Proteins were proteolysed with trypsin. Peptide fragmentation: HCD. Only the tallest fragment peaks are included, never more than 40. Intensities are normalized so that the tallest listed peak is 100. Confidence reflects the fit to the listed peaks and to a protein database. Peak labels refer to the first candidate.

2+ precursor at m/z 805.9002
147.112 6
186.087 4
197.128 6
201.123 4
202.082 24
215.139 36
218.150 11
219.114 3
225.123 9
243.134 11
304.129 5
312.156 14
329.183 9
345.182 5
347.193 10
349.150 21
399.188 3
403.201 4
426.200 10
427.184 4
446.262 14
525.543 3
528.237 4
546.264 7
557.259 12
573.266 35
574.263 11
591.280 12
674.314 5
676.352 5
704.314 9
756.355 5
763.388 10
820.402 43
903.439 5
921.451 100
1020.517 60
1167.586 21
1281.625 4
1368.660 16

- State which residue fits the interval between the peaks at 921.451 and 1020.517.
  A gap of 99.066 fits valine (V), residue mass 99.068.

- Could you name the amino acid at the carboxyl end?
  Lysine (K)

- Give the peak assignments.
  147.112 [y_1] | 201.123 [y_2-NH3] | 202.082 [internal SN] | 215.139 [a_2] | 218.150 [y_2] | 225.123 [b_2-H2O] | 243.134 [b_2] | 312.156 [b_3-H2O] | 329.183 [y_3-H2O] | 347.193 [y_3] | 349.150 [internal SNF] | 426.200 [b_4-H2O] | 427.184 [b_4-NH3] | 446.262 [y_4] | 573.266 [b_5-H2O] | 591.280 [b_5] | 676.352 [y_6] | 763.388 [y_7] | 820.402 [y_8] | 903.439 [y_9-H2O] | 921.451 [y_9] | 1020.517 [y_10] | 1167.586 [y_11] | 1281.625 [y_12] | 1368.660 [y_13]

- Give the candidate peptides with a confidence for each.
  ELSNFVTGSTEVEAK
Match probability: 99%
Not ruled out: none

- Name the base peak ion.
  The signal at m/z 921.451 corresponds to y_9, namely the last 9 residues (TGSTEVEAK), charge 1+.